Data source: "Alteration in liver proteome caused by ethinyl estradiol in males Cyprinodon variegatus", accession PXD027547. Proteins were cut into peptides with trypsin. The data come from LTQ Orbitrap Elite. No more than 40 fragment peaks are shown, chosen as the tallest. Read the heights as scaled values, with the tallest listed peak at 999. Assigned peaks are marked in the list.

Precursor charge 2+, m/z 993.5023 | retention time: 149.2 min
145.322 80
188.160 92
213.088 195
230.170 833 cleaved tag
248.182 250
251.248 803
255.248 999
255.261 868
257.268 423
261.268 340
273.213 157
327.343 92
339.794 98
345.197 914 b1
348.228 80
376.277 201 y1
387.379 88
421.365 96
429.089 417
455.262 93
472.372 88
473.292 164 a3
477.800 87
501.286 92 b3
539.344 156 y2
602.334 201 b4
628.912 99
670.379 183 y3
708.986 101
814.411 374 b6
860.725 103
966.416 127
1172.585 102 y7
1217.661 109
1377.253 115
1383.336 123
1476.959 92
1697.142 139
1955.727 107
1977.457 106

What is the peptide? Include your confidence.
[+229.1629]-N[+0.9840]GVTPDMIEEMYK[+229.1629] (near certain)

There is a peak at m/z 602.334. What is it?
Identity of m/z 602.334: b4 - the first 4 residues (NGVT), charge 1+.